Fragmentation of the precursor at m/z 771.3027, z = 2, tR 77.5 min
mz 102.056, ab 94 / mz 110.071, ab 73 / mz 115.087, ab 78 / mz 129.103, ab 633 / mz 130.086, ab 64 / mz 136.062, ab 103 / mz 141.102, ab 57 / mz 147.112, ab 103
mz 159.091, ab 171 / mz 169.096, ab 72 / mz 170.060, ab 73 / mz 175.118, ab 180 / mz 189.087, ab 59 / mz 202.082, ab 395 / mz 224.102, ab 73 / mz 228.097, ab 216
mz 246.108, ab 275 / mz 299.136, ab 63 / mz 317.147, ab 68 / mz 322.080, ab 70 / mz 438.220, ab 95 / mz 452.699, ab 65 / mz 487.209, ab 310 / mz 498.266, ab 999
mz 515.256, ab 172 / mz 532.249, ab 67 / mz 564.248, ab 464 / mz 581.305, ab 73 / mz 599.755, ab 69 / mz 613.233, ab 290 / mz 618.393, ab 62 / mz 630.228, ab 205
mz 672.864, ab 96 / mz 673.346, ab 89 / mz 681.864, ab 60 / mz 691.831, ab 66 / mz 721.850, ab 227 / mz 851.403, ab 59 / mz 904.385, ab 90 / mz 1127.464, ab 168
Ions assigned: immonium E (102.06) | internal-AP-CO (141.10) | internal-AP (169.10) | y1 (175.12) | b2 (189.09) | b3-H2O (228.10) | b3 (246.11) | b4-H2O (299.14) | b4 (317.15) | internal-PGS(ph) (322.08) | y7^2+ (452.70) | y8-H3PO4^2+ (487.21) | y4 (498.27) | y10-H3PO4^2+ (564.25) | y5-H3PO4 (581.31) | y10^2+ (613.23) | y7 (904.39)
Putative peptide: TSGAPGS(ph)PQT(ph)PPER [secure]
Theoretical neutral mass: 1540.5960 Da | Precursor error: -3.4 ppm | Matched intensity: 52% | Bond coverage: 6 of 13 | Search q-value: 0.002 | From protein: Protein HEXIM2 (HEXIM2, Q96MH2) | Protein positions: 23-36 | Observed mass: 1540.591 Da

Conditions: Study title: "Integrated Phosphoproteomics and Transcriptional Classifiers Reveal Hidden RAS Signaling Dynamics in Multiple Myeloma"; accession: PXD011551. In terms of species, the sample is from Homo sapiens. Cells lysed in guanidine HCl, trypsin digested, desalted on C18, phosphopeptides enriched by Fe3+-IMAC; nanoLC 3.5 h gradient on C18, Q Exactive Plus, data-dependent HCD, label-free. Experimental condition: health: multiple myeloma; strain: MM.1S; extract: phosphopeptide enrichment (Fe3+-IMAC). Proteolytic enzyme: trypsin. Measured on Q Exactive Plus (HCD).